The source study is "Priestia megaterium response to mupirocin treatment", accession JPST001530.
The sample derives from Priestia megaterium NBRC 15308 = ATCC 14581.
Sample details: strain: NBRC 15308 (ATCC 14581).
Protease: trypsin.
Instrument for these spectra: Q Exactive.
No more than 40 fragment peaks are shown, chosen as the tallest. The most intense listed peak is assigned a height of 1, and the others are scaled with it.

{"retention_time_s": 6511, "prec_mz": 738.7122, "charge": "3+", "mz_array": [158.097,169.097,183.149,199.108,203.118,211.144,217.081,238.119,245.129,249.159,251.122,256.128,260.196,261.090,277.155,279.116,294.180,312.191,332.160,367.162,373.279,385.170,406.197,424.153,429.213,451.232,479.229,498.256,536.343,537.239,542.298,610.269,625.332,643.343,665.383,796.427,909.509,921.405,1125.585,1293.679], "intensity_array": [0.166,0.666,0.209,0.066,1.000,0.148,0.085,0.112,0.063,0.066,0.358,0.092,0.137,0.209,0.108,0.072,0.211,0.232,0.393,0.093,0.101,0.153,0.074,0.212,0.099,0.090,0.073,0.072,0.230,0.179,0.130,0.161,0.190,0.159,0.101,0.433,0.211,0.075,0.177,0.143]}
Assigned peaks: 238.119 int PAS-H2O | 251.122 a2+ | 256.128 int PAS | 260.196 y2+ | 279.116 b2+ | 294.180 int PIT-H2O | 312.191 int PIT | 332.160 int PAY | 373.279 y3+ | 385.170 int PASE | 406.197 int EYL | 424.153 int MEY | 429.213 int PAYP | 498.256 int PASEI | 536.343 y4+ | 537.239 int IMEY | 542.298 int PAYPI | 610.269 b5+ | 643.343 int PAYPIT | 665.383 y5+ | 796.427 y6+ | 909.509 y7+ | 1125.585 y9+ | 1293.679 y11+
Top hit: FMPAYPITPASEIMEYLIK (confidence 0.99)
Modified residues: none; Molecular formula: C105H160N20O28S2; Calculated mass: 2213.1152 Da; Error: -0.2 ppm; Bonds covered: 10 of 18; Order not fixed by the main ion series: F1-M2, P3-Y5, P6-T8, P9-A10, S11-E12, I18-K19